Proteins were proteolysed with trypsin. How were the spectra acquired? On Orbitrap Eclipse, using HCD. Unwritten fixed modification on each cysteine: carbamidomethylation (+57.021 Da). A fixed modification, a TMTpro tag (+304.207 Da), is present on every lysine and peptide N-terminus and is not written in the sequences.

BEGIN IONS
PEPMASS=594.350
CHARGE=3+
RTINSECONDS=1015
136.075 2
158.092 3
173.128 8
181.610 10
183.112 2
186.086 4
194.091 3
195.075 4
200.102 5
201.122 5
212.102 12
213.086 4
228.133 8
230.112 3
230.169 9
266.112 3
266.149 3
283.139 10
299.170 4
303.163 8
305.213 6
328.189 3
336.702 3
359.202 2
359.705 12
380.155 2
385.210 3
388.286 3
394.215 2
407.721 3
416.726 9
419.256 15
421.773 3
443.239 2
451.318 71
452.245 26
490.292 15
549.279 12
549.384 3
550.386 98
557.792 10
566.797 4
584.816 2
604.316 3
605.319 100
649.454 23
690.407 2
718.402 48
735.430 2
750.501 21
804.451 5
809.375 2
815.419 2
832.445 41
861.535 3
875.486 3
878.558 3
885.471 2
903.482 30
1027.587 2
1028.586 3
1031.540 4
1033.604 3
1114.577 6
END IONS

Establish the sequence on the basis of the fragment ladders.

Precursor: m/z 594.350; charge: 3+; neutral mass: 1780.028 Da.

From the C-terminus, the y series, with water plus one proton (19.018) as its origin:
y1 451.318: +432.300 = K(+304.21)
y2 550.386: +99.068 = V
y3 649.454: +99.068 = V
y4 750.501: +101.047 = T
y5 878.558: +128.057 = Q
MH+ - last y ion: 902.48 = an unread stretch

In the b series, reading runs from the N-terminus and begins at a proton (1.007):
b1 419.256: +418.249 = N with the terminal +304.21
b2 490.292: +71.036 = A
b3 605.319: +115.027 = D
b4 718.402: +113.083 = L/I
b5 832.445: +114.043 = N
b6 903.482: +71.037 = A
b7 1031.540: +128.058 = Q

The matched sequence, NADLNAQTVVK, has a theoretical mass of 1780.034 Da. Note that the steps do not separate L from I.

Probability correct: 99%
What each peak is:
ion	m/z
int(NA-CO)	158.092
int(TV-CO)	173.128
int(TV-H2O)	183.112
int(NA)	186.086
int(AQ)	200.102
int(TV)	201.122
int(QT-H2O)	212.102
int(LN)	228.133
int(QT)	230.112
int(LNA)	299.170
whole tag	305.213
b1	419.256
y1	451.318
b2	490.292
y2	550.386
b3	605.319
y3	649.454
a4	690.407
b4	718.402
y4	750.501
a5	804.451
b5-NH3	815.419
b5	832.445
y5-NH3	861.535
a6	875.486
y5	878.558
b6-H2O	885.471
b6	903.482
b7	1031.540
b8-H2O	1114.577